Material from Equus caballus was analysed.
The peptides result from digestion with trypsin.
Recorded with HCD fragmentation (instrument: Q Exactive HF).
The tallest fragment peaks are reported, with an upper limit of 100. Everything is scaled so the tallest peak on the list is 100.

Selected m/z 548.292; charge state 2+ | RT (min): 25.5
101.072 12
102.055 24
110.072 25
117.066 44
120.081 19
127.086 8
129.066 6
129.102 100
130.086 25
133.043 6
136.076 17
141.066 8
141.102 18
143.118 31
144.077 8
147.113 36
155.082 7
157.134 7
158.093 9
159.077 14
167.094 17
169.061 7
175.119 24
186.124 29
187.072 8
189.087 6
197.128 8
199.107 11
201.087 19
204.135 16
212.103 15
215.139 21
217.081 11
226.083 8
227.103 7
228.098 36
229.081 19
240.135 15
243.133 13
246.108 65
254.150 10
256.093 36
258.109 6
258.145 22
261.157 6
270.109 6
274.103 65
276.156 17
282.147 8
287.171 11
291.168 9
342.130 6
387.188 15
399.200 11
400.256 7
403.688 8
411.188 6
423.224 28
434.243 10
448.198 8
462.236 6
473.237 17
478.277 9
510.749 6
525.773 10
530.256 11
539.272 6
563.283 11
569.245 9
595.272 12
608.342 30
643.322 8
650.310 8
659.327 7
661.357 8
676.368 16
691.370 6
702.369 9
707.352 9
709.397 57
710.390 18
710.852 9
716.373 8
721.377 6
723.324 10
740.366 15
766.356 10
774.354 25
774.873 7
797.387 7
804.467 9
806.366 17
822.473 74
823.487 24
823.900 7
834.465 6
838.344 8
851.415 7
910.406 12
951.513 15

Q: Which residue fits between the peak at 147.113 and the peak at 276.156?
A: The difference is 129.043, which corresponds to glutamate (E), residue mass 129.043.

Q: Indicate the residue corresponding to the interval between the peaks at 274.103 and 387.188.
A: The gap amounts to 113.085; the matching residue is leucine or isoleucine (L/I) at residue mass 113.084.

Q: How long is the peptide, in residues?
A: Peptide length = 9 residues.

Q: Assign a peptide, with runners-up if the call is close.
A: {"[+57.0215]-SELTGKFEK": 0.85}

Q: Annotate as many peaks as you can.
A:
- 102.055: imm. E
- 117.066: a1
- 120.081: imm. F
- 129.102: y1-H2O
- 130.086: y1-NH3
- 147.113: y1
- 246.108: a2
- 256.093: b2-H2O
- 258.145: y2-H2O
- 274.103: b2
- 276.156: y2
- 287.171: TGK internal
- 387.188: b3
- 400.256: LTGK internal
- 423.224: y3
- 434.243: TGKF internal
- 462.236: GKFE internal
- 608.342: y5
- 804.467: y7-H2O
- 822.473: y7
- 951.513: y8

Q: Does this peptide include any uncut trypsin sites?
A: 1 missed: after K6.

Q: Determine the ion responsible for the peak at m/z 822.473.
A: Assignment for m/z 822.473: y7, i.e. the last 7 residues (LTGKFEK), charge 1+.

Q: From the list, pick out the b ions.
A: b2 and b3.